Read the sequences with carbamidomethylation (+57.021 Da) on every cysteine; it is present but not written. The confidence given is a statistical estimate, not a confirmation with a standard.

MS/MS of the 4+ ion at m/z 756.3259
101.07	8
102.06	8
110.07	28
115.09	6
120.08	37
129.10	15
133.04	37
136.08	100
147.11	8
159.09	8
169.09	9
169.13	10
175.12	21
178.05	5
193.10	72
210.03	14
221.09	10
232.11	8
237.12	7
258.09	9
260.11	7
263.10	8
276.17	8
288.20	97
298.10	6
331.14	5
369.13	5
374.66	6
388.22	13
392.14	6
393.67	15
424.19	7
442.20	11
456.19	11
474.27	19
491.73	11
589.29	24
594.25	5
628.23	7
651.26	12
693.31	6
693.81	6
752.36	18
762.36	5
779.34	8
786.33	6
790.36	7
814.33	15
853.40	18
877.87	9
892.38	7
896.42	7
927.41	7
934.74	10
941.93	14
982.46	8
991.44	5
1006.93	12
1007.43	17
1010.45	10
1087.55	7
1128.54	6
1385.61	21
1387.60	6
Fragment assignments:
175.12 y1
288.20 y2
474.27 y4
589.29 y5
752.36 y6
853.40 y7
1128.54 y9
1385.61 y11
693.31 y11 2+
1006.93 y16 2+
934.74 y22 3+
221.09 b2
651.26 b5
814.33 b6
456.19 b7 2+
1010.45 b8
193.10 a2
786.33 a6
982.46 a8
232.11 int. VC-CO
258.09 int. PC
260.11 int. VC
298.10 int. CH
331.14 int. CVA
594.25 int. YCNR
101.07 Imm-Q
110.07 Imm-H
120.08 Imm-F
133.04 Imm-C(cam)
136.08 Imm-Y
693.81 y11 2+ 13C
1007.43 y16 2+ 13C
Suggested sequence: GYCNRYPVCVACHPCFQTYDADLR, confident, 99%
PTMs: only the fixed ones; Matched intensity: 71%; Bond coverage: 13 of 23; Taxon: Homo sapiens; Order not shown by the fragments: G1-Y2, C3-R5, C9-H13, P14-C15, F16-Q17, A21-D22

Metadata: The biological material was derived from Homo sapiens. Proteolysis was carried out with trypsin. MS2 fragmentation method: HCD.